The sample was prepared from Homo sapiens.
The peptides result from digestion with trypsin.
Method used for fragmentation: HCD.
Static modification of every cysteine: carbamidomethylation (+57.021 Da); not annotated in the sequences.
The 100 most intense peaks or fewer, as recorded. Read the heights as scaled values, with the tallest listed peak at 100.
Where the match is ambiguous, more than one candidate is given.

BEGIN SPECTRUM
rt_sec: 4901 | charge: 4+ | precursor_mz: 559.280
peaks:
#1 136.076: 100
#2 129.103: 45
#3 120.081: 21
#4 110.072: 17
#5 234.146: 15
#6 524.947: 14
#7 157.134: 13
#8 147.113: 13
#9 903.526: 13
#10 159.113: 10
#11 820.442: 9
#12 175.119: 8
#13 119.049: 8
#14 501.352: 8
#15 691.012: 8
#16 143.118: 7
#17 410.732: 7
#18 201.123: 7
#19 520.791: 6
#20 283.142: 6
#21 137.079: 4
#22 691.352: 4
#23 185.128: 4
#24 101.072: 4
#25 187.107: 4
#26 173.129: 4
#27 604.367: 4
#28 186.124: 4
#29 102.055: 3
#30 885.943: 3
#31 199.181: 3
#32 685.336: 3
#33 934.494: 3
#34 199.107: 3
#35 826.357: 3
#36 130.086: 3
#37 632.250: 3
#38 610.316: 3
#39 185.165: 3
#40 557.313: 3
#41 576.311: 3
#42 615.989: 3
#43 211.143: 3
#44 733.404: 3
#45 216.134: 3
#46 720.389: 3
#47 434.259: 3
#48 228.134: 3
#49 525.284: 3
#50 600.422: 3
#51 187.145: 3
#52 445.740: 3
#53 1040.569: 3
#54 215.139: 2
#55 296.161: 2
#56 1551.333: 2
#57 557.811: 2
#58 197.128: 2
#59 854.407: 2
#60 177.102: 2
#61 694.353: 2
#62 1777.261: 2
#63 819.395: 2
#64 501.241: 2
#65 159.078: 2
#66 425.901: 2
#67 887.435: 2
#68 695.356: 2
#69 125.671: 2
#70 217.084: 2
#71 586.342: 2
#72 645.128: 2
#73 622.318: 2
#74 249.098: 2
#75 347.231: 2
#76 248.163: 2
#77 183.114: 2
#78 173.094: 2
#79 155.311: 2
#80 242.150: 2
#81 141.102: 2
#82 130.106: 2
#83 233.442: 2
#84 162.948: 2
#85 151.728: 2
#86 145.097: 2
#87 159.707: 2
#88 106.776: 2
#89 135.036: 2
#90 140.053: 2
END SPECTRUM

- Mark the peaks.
  147.113  y1
234.146  y2
347.231  y3
434.259  y4
604.367  y6
733.404  y7
903.526  y9
1040.569  y10
520.791  y10++
720.389  y14++
885.943  y17++
691.012  y20+++
501.241  b14+++
129.103  y1-H2O
130.086  y1-NH3
216.134  y2-H2O
576.311  y11-NH3++
173.129  int(LS-CO)
183.114  int(LS-H2O)
186.124  int(GK)
201.123  int(LS)
217.084  int(SE)
228.134  int(VQ)
101.072  immonium Q
102.055  immonium E
110.072  immonium H
136.076  immonium Y
130.106  y1-H2O 13C
137.079  immonium Y 13C
691.352  y20+++ 13C

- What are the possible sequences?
  YN[Deamidated]GKSEDTAVQHGLEGLSISK (confidence 98%)

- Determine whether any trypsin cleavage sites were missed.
  1 missed, following K4.

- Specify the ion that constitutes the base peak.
  For m/z 136.076, the assignment is immonium Y: the immonium ion of tyrosine.

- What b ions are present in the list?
  b14.